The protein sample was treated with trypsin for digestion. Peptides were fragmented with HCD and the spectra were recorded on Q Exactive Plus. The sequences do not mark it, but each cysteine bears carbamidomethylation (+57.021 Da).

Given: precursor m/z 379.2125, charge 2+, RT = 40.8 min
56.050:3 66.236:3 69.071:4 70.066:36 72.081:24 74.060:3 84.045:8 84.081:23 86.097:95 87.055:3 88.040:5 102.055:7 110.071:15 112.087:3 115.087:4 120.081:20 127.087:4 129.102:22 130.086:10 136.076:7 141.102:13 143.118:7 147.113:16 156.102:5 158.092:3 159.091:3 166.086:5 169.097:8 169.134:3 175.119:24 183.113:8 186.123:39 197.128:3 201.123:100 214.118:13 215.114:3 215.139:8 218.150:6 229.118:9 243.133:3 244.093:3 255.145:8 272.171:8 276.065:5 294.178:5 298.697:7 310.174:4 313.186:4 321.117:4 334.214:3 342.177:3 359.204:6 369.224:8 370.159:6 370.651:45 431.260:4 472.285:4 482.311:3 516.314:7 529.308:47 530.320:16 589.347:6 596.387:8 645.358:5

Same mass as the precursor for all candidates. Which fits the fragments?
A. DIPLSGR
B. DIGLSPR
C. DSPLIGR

Candidate B. Matched b and y ions stand at 3 for A, 6 for B and 1 for C.

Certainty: 0.90
Lower-ranked matches: DLGLSPR [0.05]
Peaks accounted for (top candidate): immonium P at 70.066 | immonium L/I at 86.097 | a1 at 88.040 | immonium R-NH3 at 112.087 | y1-NH3 at 158.092 | y1 at 175.119 | a2 at 201.123 | b2 at 229.118 | y2-NH3 at 255.145 | y2 at 272.171 | y6-NH3²⁺ at 313.186 | y3-NH3 at 342.177 | y3 at 359.204 | y4 at 472.285 | y5 at 529.308